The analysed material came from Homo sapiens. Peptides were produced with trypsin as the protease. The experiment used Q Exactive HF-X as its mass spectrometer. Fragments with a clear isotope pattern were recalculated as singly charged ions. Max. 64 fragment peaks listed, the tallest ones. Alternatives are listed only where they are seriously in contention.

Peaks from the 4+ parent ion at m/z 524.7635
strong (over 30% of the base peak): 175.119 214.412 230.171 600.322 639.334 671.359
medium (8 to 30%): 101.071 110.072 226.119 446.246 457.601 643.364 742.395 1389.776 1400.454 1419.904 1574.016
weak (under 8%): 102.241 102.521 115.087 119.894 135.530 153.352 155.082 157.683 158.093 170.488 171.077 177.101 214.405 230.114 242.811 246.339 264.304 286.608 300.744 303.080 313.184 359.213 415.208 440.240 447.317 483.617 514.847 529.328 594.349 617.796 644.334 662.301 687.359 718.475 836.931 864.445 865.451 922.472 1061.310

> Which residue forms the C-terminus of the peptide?
Arginine [R].

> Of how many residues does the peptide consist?
Residues: 19.

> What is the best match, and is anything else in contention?
- [TMT6plex]-ESPGAAATSSSGPQAQQHR, probability 0.99

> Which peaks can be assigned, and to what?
[(175.119, "y1 +R"), (440.240, "y3 +QH"), (639.334, "y5 +AQ"), (864.445, "y7 +PQ"), (359.213, "b1 +[TMT6plex]-E"), (446.246, "b2 +S"), (600.322, "b4 +PG"), (671.359, "b5 +A"), (742.395, "b6 +A"), (158.093, "y1-NH3"), (643.364, "a5"), (226.119, "PGA internal"), (101.071, "imm(Q)"), (110.072, "imm(H)"), (230.171, "cleaved tag")]

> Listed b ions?
b1, b2, b4, b5 and b6.

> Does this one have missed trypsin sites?
Missed sites: 0.

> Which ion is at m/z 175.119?
The peak at m/z 175.119 belongs to y1, i.e. the last residue (R), charge 1+.

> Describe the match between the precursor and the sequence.
With a calculated m/z of 524.7634, the error comes to +0.2 ppm.